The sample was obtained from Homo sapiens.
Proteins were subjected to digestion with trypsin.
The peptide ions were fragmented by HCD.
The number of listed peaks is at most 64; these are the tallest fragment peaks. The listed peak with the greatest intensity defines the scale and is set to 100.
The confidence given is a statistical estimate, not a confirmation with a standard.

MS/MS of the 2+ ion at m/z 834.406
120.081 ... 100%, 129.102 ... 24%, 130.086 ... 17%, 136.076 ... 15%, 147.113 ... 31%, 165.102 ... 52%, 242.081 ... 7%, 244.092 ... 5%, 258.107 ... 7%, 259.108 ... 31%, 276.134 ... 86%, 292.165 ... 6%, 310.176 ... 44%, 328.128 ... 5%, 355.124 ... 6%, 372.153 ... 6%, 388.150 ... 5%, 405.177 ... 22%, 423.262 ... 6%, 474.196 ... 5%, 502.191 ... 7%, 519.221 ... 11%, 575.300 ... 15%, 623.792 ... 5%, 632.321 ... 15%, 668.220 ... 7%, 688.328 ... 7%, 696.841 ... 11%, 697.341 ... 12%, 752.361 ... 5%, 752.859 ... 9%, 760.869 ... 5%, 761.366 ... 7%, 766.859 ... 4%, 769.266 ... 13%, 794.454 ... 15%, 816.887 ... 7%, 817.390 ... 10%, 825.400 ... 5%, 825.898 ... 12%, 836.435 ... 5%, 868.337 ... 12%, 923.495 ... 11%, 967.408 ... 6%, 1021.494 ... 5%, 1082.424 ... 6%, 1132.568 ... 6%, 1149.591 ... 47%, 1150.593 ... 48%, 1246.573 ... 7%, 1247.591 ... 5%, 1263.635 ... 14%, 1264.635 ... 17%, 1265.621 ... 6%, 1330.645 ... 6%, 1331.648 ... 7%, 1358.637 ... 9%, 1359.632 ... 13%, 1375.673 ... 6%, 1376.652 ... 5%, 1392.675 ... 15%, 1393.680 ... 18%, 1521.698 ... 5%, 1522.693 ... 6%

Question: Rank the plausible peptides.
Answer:
* FQENPEEGRASIYK, confident

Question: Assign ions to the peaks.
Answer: 147.113 [y1], 310.176 [y2], 423.262 [y3], 794.454 [y7], 923.495 [y8], 1149.591 [y10], 575.300 [y10++], 1263.635 [y11], 632.321 [y11++], 1392.675 [y12], 696.841 [y12++], 760.869 [y13++], 276.134 [b2], 405.177 [b3], 519.221 [b4], 1358.637 [b12], 1521.698 [b13], 129.102 [y1-H2O], 130.086 [y1-NH3], 292.165 [y2-H2O], 1132.568 [y10-NH3], 688.328 [y12-NH3++], 259.108 [b2-NH3], 388.150 [b3-NH3], 502.191 [b4-NH3], 1330.645 [a12], 825.400 [precursor-H2O++], 825.898 [precursor-NH3++], 244.092 [int. EN], 258.107 [int. QE], 372.153 [int. QEN], 120.081 [Imm-F], 136.076 [Imm-Y], 697.341 [y12++ isotope], 761.366 [y13++ isotope], 1150.593 [y10 isotope], 1264.635 [y11 isotope], 1331.648 [a12 isotope], 1359.632 [b12 isotope], 1393.680 [y12 isotope], 1522.693 [b13 isotope]

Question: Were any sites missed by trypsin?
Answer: Total missed: 1 (after R9).

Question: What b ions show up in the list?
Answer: b2, b3, b4, b12 and b13.